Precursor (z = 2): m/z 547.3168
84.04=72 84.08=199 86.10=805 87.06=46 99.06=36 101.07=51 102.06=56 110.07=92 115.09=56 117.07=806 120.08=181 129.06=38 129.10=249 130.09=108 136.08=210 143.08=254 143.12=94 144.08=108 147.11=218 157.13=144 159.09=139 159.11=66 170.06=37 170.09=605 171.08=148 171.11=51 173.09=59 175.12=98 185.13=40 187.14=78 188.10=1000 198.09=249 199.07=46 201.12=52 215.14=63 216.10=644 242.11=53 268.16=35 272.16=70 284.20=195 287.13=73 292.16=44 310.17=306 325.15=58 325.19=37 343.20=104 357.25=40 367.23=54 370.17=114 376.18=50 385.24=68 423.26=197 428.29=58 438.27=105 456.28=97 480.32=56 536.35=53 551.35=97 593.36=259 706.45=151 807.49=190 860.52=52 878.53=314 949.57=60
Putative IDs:
  (+57.02)-SAATIGLLYK | 0.80
  other | 0.20
Neutral mass: 1092.619 Da
Explained peaks: a2 188.10 | a1 117.07 | imm(L/I) 86.10 | b2 216.10 | y8 878.53 | y2 310.17 | y5 593.36 | internal AA 143.08 | y1-H2O 129.10 | b2-H2O 198.09 | y1 147.11 | imm(Y) 136.08 | imm(K-NH3) 84.08 | y3 423.26 | internal IGL 284.20 | y7 807.49 | y6 706.45 | b4-H2O 370.17 | y1-NH3 130.09 | internal ATIG 343.20 | internal IG-CO 143.12 | internal TI-CO 187.14 | b3 287.13 | internal TIG 272.16 | internal TIGL 385.24 | internal TI 215.14 | y9 949.57 | internal AT 173.09 | internal AA-CO 115.09 | y4 536.35 | y8-H2O 860.52 | internal IG 171.11 | y2-H2O 292.16

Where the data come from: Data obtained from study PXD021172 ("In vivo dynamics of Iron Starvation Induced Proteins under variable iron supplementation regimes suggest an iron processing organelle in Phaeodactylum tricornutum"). The sample was sourced from Phaeodactylum tricornutum. Experimental condition: material: cells. Proteolysis: trypsin. Spectra were acquired on Q Exactive Plus.